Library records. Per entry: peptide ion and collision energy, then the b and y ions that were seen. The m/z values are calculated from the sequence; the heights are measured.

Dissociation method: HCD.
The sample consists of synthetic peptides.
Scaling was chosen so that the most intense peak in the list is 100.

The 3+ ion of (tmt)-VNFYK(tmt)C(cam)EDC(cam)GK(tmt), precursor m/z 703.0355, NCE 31
329.2386 : 31 "b1+"
376.2757 : 20 "y1+"
433.2972 : 11 "y2+"
443.2816 : 12 "b2+"
555.8392 : 18 "b5++"
590.3500 : 15 "b3+"
593.3278 : 71 "y3+"
635.8546 : 12 "b6++"
677.8466 : 11 "y7++"
700.3759 : 22 "b7++"
708.3548 : 23 "y4+"
753.4133 : 8 "b4+"
757.8893 : 100 "b8++"
759.3783 : 18 "y8++"
832.9125 : 11 "y9++"
837.3974 : 12 "y5+"
837.9047 : 10 "b9++"
889.9340 : 68 "y10++"
997.4280 : 18 "y6+"
1354.6859 : 4 "y7+"

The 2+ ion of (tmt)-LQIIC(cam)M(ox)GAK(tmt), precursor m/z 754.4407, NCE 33
343.2543 : 73 "b1+"
376.2757 : 37 "y1+"
447.3128 : 13 "y2+"
471.3128 : 100 "b2+"
504.3343 : 33 "y3+"
584.3969 : 68 "b3+"
651.3697 : 5 "y4+"
697.4810 : 46 "b4+"
811.4004 : 11 "y5+"
857.5116 : 15 "b5+"
924.4844 : 9 "y6+"
1037.5685 : 3 "y7+"
1165.6271 : 4 "y8+"

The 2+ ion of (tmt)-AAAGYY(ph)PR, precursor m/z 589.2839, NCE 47
175.1190 : 58 "y1+"
272.1717 : 45 "y2+"
301.2073 : 58 "b1+"
372.2444 : 41 "b2+"
443.2816 : 33 "b3+"
500.3030 : 100 "b4+"
515.2014 : 6 "y3+"
663.3663 : 45 "b5+"
735.2862 : 15 "y5+"
806.3233 : 12 "y6+"
877.3604 : 7 "y7+"

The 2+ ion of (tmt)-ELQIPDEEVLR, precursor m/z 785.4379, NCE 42
175.1190 : 97 "y1+"
288.2030 : 15 "y2+"
359.2128 : 100 "b1+"
387.2714 : 27 "y3+"
472.2969 : 47 "b2+"
516.3140 : 16 "y4+"
600.3555 : 88 "b3+"
645.3566 : 44 "y5+"
713.4395 : 31 "b4+"
760.3835 : 2 "y6+"
857.4363 : 19 "y7+"
925.5192 : 6 "b6+"
970.5204 : 5 "y8+"
1054.5618 : 3 "b7+"
1098.5790 : 3 "y9+"
1183.6044 : 4 "b8+"
1211.6631 : 5 "y10+"

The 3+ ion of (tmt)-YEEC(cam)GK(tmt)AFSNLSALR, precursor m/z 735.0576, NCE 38
175.1190 : 100 "y1+"
288.2030 : 6 "y2+"
359.2401 : 8 "y3+"
393.2336 : 29 "b1+"
446.2722 : 12 "y4+"
522.2761 : 25 "b2+"
559.3562 : 7 "y5+"
613.3180 : 31 "b6++"
648.8365 : 29 "b7++"
651.3187 : 19 "b3+"
668.4009 : 4 "y10++"
673.3992 : 7 "y6+"
696.9117 : 11 "y11++"
722.3708 : 22 "b8++"
760.4312 : 15 "y7+"
765.8868 : 17 "b9++"
776.9270 : 14 "y12++"
811.3494 : 5 "b4+"
822.9083 : 41 "b10++"
841.4483 : 11 "y13++"
868.3708 : 4 "b5+"
879.4503 : 12 "b11++"
905.9696 : 16 "y14++"
907.4996 : 11 "y8+"
922.9663 : 18 "b12++"
958.4849 : 12 "b13++"
978.5367 : 14 "y9+"
1015.0269 : 20 "b14++"

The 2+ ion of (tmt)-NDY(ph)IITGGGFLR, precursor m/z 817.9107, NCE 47
175.1190 : 93 "y1+"
288.2030 : 12 "y2+"
344.2131 : 33 "b1+"
435.2714 : 4 "y3+"
459.2401 : 100 "b2+"
492.2929 : 7 "y4+"
549.3143 : 7 "y5+"
606.3358 : 13 "y6+"
702.2697 : 36 "b3+"
707.3835 : 11 "y7+"
815.3538 : 19 "b4+"
820.4676 : 6 "y8+"
928.4379 : 4 "b5+"
933.5516 : 2 "y9+"
1176.5813 : 2 "y10+"

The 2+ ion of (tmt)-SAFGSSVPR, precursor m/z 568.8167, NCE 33
175.1190 : 67 "y1+"
272.1717 : 79 "y2+"
317.2022 : 69 "b1+"
371.2401 : 13 "y3+"
375.2007 : 8 "y7++"
388.2393 : 54 "b2+"
458.2722 : 10 "y4+"
535.3077 : 36 "b3+"
545.3042 : 13 "y5+"
592.3292 : 18 "b4+"
602.3256 : 44 "y6+"
679.3613 : 26 "b5+"
749.3940 : 44 "y7+"
766.3933 : 100 "b6+"
820.4312 : 44 "y8+"
865.4617 : 100 "b7+"

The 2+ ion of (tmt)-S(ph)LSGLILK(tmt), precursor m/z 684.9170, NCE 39
376.2757 : 100 "y1+"
397.1686 : 33 "b1+"
430.2943 : 9 "y6++"
489.3598 : 81 "y2+"
602.4438 : 40 "y3+"
654.3062 : 4 "b4+"
715.5280 : 10 "y4+"
767.3902 : 8 "b5+"
772.5494 : 25 "y5+"
859.5814 : 25 "y6+"
880.4742 : 5 "b6+"
972.6655 : 15 "y7+"
993.5583 : 3 "b7+"

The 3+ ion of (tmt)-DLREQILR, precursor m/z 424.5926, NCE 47
175.1190 : 74 "y1+"
288.2030 : 21 "y2+"
307.6948 : 10 "b3++"
345.1971 : 100 "b1+"
372.2161 : 9 "b4++"
401.2871 : 11 "y3+"
407.7483 : 7 "y6++"
436.2454 : 7 "b5++"
458.2812 : 14 "b2+"
464.2903 : 12 "y7++"
529.3456 : 13 "y4+"
658.3882 : 13 "y5+"
743.4249 : 2 "b4+"

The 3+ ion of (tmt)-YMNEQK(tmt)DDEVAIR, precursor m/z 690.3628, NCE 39
175.1190 : 100 "y1+"
288.2030 : 8 "y2+"
359.2401 : 12 "y3+"
393.2336 : 34 "b1+"
458.3085 : 27 "y4+"
524.2740 : 15 "b2+"
587.3511 : 43 "y5+"
587.8351 : 3 "y8++"
626.8417 : 6 "b6++"
638.3170 : 13 "b3+"
651.8644 : 8 "y9++"
684.3551 : 20 "b7++"
702.3781 : 26 "y6+"
716.3857 : 5 "y10++"
741.8686 : 35 "b8++"
767.3596 : 10 "b4+"
773.4072 : 5 "y11++"
806.3899 : 35 "b9++"
817.4050 : 7 "y7+"
838.9274 : 10 "y12++"
855.9241 : 13 "b10++"
891.4426 : 11 "b11++"
895.4181 : 5 "b5+"
947.9847 : 11 "b12++"

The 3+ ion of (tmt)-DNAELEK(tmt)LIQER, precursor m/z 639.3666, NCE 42
175.1190 : 100 "y1+"
304.1616 : 12 "y2+"
345.1971 : 42 "b1+"
432.2201 : 14 "y3+"
459.2401 : 23 "b2+"
508.3267 : 16 "y6++"
530.2772 : 24 "b3+"
545.3042 : 12 "y4+"
572.8480 : 4 "y7++"
629.3900 : 16 "y8++"
629.8558 : 58 "b7++"
658.3882 : 9 "y5+"
659.3198 : 38 "b4+"
686.3978 : 33 "b8++"
693.9113 : 4 "y9++"
729.4299 : 9 "y10++"
742.9399 : 11 "b9++"
772.4039 : 12 "b5+"
786.4514 : 16 "y11++"
806.9692 : 6 "b10++"
871.4905 : 18 "b11++"
901.4465 : 13 "b6+"
1015.6461 : 3 "y6+"
1144.6887 : 3 "y7+"
1257.7728 : 2 "y8+"

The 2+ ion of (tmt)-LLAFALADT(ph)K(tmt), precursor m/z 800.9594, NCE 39
343.2543 : 100 "b1+"
376.2757 : 73 "y1+"
456.3383 : 68 "b2+"
527.3754 : 64 "b3+"
674.4438 : 44 "b4+"
745.4810 : 34 "b5+"
858.5651 : 26 "b6+"
929.6022 : 14 "b7+"
1044.6292 : 14 "b8+"

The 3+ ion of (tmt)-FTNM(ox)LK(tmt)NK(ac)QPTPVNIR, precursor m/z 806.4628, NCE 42
175.1190 : 100 "y1+"
288.2030 : 20 "y2+"
299.6872 : 2 "y5++"
377.2386 : 66 "b1+"
402.2459 : 19 "y3+"
478.2863 : 29 "b2+"
501.3144 : 4 "y4+"
592.3292 : 45 "b3+"
598.3671 : 59 "y5+"
605.3569 : 4 "b6++"
662.3784 : 2 "b7++"
699.4148 : 9 "y6+"
739.3646 : 2 "b4+"
747.4312 : 4 "b8++"
783.4699 : 7 "y11++"
796.4676 : 77 "y7+"
811.4604 : 8 "b9++"
840.0119 : 5 "y12++"
924.5261 : 15 "y8+"
1094.6317 : 11 "y9+"
1208.6746 : 15 "y10+"
1209.7065 : 8 "b6+"

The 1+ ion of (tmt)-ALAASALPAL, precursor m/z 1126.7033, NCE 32
300.1918 : 9 "y3+"
301.2073 : 13 "b1+"
413.2758 : 2 "y4+"
414.2914 : 20 "b2+"
485.3285 : 30 "b3+"
556.3656 : 31 "b4+"
643.3976 : 49 "b5+"
714.4348 : 100 "b6+"
827.5188 : 69 "b7+"
995.6087 : 2 "b9+"